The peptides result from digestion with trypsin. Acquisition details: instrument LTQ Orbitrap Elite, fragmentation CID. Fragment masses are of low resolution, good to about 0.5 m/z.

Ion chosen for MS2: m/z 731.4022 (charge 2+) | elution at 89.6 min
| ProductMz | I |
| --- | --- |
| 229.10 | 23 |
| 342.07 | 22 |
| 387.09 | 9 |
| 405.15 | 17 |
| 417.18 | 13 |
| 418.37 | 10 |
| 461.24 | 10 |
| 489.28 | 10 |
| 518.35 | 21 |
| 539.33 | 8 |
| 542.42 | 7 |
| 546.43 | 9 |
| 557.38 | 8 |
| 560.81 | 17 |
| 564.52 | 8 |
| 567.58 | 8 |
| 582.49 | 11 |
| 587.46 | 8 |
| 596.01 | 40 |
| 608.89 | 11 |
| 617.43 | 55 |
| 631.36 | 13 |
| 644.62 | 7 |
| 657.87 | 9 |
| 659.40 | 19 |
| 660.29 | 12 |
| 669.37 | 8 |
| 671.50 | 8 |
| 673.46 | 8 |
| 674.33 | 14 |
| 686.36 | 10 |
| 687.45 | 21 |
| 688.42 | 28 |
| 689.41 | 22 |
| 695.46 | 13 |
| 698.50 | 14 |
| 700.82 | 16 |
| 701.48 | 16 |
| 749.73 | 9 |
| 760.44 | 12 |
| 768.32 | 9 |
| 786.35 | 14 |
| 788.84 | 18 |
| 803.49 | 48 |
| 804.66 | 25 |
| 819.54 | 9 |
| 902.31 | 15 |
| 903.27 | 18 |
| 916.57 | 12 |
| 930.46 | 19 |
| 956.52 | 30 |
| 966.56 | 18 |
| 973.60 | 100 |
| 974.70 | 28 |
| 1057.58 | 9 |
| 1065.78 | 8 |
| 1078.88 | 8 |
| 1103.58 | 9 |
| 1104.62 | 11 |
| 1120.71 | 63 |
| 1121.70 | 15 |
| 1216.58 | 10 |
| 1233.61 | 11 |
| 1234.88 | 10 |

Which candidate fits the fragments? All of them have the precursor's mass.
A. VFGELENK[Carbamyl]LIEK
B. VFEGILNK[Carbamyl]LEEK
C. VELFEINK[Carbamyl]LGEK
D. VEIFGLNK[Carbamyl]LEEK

D - VEIFGLNK[Carbamyl]LEEK. Matched b and y ions: 4 for A, 9 for B, 9 for C and 17 for D.

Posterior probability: 0.90
Matched peaks: 405.15 y3 +EEK | 518.35 y4 +L | 689.41 y5 +K[Carbamyl] | 803.49 y6 +N | 916.57 y7 +L | 973.60 y8 +G | 1120.71 y9 +F | 560.81 y9 2+ | 1233.61 y10 +I | 617.43 y10 2+ | 229.10 b2 +VE | 489.28 b4 +IF | 546.43 b5 +G | 659.40 b6 +L | 1057.58 b9 +NK[Carbamyl]L | 671.50 y5-H2O | 956.52 y8-NH3 | 1103.58 y9-NH3 | 461.24 a4 | 804.66 y6 isotope | 974.70 y8 isotope | 1121.70 y9 isotope